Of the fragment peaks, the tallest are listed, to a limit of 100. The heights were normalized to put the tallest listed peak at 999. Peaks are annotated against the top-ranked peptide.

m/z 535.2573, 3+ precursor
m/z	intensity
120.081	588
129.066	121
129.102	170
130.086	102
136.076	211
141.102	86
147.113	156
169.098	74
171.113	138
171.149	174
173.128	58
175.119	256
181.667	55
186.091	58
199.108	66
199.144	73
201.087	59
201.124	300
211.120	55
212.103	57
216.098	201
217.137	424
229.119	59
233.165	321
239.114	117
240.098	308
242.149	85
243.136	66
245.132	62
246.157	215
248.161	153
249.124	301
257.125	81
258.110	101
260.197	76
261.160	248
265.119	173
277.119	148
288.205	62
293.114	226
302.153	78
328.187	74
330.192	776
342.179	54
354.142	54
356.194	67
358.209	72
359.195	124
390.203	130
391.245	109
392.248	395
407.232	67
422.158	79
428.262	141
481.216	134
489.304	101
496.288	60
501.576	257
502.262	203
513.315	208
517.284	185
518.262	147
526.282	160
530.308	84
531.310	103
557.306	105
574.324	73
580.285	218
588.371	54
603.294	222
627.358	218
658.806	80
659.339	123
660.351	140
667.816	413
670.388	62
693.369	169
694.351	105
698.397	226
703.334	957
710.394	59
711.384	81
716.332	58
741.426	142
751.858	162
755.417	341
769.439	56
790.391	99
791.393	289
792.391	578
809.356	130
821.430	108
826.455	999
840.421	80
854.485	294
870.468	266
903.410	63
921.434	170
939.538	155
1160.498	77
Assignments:
703.33 → y12²⁺
667.82 → y11²⁺
755.42 → y6-H2O
501.58 → y13³⁺
175.12 → y1
603.29 → y10²⁺
246.16 → y2
502.26 → y8²⁺
751.86 → y13²⁺
171.11 → a2
242.15 → a3
658.81 → y11-H2O²⁺
199.11 → b2
Candidate: TPAESDTERIEEAR (confidence 99%)
Modified residues: none
Elemental formula: C64H106N20O28
Precursor mass error: +1.0 ppm
Cleavages seen: 7 of 13
Order not fixed by the main ion series: S5-D6, T7-E12

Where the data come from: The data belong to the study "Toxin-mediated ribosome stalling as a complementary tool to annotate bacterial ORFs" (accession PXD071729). Sample from Mycobacterium tuberculosis H37Rv. Peptides were produced with trypsin as the protease. The peptides were measured on Orbitrap Eclipse.